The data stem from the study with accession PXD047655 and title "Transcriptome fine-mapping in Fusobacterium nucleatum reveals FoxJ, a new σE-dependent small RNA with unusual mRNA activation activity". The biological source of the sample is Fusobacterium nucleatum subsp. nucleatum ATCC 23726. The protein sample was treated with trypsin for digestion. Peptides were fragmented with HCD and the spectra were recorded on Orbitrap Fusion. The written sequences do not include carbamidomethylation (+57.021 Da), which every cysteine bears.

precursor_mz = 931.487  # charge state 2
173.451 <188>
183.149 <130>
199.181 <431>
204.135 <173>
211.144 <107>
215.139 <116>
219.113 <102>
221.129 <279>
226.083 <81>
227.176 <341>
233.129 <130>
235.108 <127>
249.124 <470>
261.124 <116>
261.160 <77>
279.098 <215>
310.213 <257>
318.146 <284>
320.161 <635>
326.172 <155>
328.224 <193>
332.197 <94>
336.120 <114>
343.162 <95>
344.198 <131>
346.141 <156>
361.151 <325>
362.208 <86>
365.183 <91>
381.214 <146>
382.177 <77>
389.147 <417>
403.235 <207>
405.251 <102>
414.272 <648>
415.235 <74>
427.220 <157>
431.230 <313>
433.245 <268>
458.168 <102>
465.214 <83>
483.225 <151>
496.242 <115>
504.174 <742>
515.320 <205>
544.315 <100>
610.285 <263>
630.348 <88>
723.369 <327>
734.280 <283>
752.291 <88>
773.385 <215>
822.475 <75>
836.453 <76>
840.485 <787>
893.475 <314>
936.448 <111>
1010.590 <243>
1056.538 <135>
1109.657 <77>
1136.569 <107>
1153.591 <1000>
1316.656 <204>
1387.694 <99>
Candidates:
1) IITFAYPYGILNDYAK - 0.99
Molecular formula: C91H132N18O24
Backbone bonds with an ion: 12 of 15
From protein: Polysaccharide deacetylase (HMPREF0397_0691, D5RBV6)
Observed mass: 1860.959 Da
Residues the ladder does not order: Y14-K16
Explained peaks: 199.181: a2 | 227.176: b2 | 310.213: b3-H2O | 318.146: int. PYG | 320.161: int. TFA | 328.224: b3 | 343.162: int. LND | 344.198: int. ITF-H2O | 362.208: int. ITF | 381.214: y3 | 382.177: int. FAY | 431.230: int. PYGI | 433.245: int. ITFA | 483.225: int. TFAY | 496.242: y4 | 544.315: int. PYGIL | 610.285: y5 | 723.369: y6 | 836.453: y7 | 893.475: y8 | 1056.538: y9 | 1136.569: y10-NH3 | 1153.591: y10 | 1316.656: y11 | 1387.694: y12